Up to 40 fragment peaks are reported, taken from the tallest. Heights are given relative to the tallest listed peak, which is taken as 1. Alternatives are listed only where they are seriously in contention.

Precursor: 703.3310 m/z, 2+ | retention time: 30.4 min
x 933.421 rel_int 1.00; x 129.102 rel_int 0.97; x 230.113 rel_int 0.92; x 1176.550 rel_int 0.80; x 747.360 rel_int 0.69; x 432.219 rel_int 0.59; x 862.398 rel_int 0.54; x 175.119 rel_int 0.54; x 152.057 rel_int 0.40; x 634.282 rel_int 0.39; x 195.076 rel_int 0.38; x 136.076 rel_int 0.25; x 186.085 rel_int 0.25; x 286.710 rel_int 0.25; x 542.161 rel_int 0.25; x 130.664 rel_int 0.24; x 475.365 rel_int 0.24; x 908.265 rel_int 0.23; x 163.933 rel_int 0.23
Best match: TQGSVADLSDQER
Confidence in the match: 99%
Mods: none; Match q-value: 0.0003; Residues the ladder does not order: T1-Q2, G3-V5, S9-D10, Q11-E12
Peak annotations:
x 933.421 rel_int 1.00 label y8; x 129.102 rel_int 0.97 label ?; x 230.113 rel_int 0.92 label b2; x 1176.550 rel_int 0.80 label y11; x 747.360 rel_int 0.69 label y6; x 432.219 rel_int 0.59 label y3; x 862.398 rel_int 0.54 label y7; x 175.119 rel_int 0.54 label y1; x 152.057 rel_int 0.40 label ?; x 634.282 rel_int 0.39 label y5; x 195.076 rel_int 0.38 label ?; x 136.076 rel_int 0.25 label ?; x 186.085 rel_int 0.25 label int. QG; x 286.710 rel_int 0.25 label ?; x 542.161 rel_int 0.25 label ?; x 130.664 rel_int 0.24 label ?; x 475.365 rel_int 0.24 label ?; x 908.265 rel_int 0.23 label ?; x 163.933 rel_int 0.23 label ?

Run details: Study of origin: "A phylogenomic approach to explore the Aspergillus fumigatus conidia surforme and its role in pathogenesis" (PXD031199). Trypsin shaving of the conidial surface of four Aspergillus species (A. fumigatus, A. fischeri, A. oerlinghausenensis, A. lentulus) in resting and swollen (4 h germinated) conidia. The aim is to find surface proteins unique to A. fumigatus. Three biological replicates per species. Recorded for this sample: material: conidial surface peptides (trypsin shaving); medium: potato dextrose agar. Protein digestion was performed with trypsin. Instrument of acquisition: Q Exactive HF.